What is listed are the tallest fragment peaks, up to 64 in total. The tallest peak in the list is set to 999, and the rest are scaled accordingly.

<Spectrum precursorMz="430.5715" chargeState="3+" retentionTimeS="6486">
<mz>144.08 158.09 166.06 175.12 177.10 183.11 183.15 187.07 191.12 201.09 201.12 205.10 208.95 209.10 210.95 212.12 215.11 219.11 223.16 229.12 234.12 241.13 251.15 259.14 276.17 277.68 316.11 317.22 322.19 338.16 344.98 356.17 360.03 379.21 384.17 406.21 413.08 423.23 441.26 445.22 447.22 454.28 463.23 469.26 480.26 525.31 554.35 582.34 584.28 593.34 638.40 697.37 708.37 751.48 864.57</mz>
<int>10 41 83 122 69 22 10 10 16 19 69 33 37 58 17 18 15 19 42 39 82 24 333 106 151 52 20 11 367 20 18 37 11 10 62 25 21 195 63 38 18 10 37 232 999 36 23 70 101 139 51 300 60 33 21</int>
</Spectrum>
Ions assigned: y4 = 480.26, b3 = 322.19, b2 = 251.15, b6 = 697.37, b4 = 469.26, y3 = 423.23, y2 = 276.17, y5 = 593.34, y1 = 175.12, y2-NH3 = 259.14, b5 = 582.34, int ID-CO = 201.12, int GF-CO = 177.10, a4 = 441.26, y6 = 708.37, int HA = 209.10, a2 = 223.16, y1-NH3 = 158.09, int ID = 229.12, int HAF = 356.17, y4-NH3 = 463.23, int GF = 205.10, y3-NH3 = 406.21, a5 = 554.35, int AF = 219.11, int AFID = 447.22, y3++ = 212.12, int AF-CO = 191.12
Matches:
1) IHAFIDIGFTR | 0.99
PTMs: none; Elemental formula: C61H92N16O15; Calculated monoisotopic mass: 1288.6928 Da; Error: -0.1 ppm; Intensity explained: 81%; Backbone bonds with an ion: 9 of 10; Species: Bdellovibrio bacteriovorus; Order taken from the database: I1-H2

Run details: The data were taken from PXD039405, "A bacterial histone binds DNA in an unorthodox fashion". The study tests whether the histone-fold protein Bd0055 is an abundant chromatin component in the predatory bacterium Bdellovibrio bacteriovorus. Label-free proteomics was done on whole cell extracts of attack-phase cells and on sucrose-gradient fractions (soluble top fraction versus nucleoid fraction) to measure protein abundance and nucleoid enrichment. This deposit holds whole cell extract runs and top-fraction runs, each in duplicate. Experimental condition: organism: Bdellovibrio bacteriovorus; material: cells; extract: whole cell extract; method: Q Exactive, HCD, 120 min gradient. Protease used: trypsin. Ion dissociation was performed by HCD.